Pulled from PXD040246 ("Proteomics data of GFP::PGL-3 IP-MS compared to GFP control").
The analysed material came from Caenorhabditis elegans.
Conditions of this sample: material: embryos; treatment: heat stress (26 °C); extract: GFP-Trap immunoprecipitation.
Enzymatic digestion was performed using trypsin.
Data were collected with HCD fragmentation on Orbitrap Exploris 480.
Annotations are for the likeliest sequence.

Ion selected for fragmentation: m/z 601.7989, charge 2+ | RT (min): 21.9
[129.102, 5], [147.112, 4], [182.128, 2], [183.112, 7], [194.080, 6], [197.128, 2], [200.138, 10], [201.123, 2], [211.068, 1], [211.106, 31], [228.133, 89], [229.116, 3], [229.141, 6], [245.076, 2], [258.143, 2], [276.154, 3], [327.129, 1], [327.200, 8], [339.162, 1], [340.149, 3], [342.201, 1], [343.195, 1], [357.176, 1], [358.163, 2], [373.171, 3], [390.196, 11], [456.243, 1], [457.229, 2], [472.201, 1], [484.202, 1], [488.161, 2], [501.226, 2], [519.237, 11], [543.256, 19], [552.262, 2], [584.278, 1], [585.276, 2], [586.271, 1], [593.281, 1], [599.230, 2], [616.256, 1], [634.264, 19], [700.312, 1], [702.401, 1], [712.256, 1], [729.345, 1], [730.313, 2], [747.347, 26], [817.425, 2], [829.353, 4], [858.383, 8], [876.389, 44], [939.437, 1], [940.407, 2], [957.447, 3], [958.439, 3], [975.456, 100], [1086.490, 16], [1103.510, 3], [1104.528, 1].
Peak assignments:
975.456 y8
228.133 b2
876.389 y7
211.106 b2-17
747.347 y6
634.264 y5
543.256 y9-18(2+)
1086.490 y9-17
390.196 y3
519.237 y4
200.138 a2
858.383 y7-18
327.200 b3
129.102 y1-18
147.112 y1
957.447 y8-18
229.116 internal VE
958.439 y8-17
276.154 y2
1103.510 y9
373.171 y3-17
501.226 y4-18
245.076 internal DE
258.143 y2-18
201.123 internal VE-28
488.161 internal DENE
457.229 internal VELD
552.262 y9(2+)
456.243 b4
357.176 internal QVE
472.201 internal LDEN
342.201 internal VEL
616.256 y5-18
593.281 p-17(2+)
339.162 internal QVE-18
ID: VQVELDENEK
Confidence: almost certain
Other candidates: none in contention
Formula: C50H83N13O21; Calculated monoisotopic mass: 1201.5826 Da; Matched intensity: 89%; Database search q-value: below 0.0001; From protein: F-box domain-containing protein (pes-2.1, G5ECQ5); Location: 95-104; Taxon: Caenorhabditis elegans; Residues whose order the peaks leave open: none